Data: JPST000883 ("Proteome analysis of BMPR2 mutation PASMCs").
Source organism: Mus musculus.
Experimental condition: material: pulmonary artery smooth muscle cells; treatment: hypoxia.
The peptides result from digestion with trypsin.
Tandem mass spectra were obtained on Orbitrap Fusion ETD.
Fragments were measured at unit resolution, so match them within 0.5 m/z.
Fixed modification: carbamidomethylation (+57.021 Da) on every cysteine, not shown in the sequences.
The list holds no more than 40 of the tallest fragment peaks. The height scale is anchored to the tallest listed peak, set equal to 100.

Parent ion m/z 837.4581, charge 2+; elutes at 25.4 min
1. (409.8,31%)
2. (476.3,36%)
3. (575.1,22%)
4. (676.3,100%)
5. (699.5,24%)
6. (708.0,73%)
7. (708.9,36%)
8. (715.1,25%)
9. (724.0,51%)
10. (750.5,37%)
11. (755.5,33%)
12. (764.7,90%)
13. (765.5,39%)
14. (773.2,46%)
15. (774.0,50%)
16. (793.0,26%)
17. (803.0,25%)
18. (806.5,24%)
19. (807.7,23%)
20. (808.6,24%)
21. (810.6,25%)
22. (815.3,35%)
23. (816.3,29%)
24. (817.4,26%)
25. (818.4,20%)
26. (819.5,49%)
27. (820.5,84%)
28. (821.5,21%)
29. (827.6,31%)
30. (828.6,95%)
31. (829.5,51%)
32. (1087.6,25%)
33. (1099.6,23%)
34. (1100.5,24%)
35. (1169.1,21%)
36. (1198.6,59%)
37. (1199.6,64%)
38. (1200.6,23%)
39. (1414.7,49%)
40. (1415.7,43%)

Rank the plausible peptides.
KVTEENRELVSELK
Chance of being right: 99%
Lower-ranked matches: none

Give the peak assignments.
| m/z | ion |
|---|---|
| 476.3 | y4+ |
| 575.1 | y5+ |
| 708.0 | b12++ |
| 715.1 | y12-H2O++ |
| 724.0 | y12++ |
| 764.7 | b13++ or y13-H2O++ |
| 828.6 | parent-H2O++ |
| 1087.6 | y9+ |
| 1099.6 | b9+ |
| 1198.6 | b10+ |
| 1414.7 | b12+ |
| 1415.7 | b12+ iso1 |

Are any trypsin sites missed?
No cut occurred after K1 and R7, so the count is 2.

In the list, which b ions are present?
b9, b10 and b12.

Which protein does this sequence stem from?
Thrombospondin-1 (Thbs1, P35441), residues 300 to 313.

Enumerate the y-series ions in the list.
y4, y5, y9 and y12.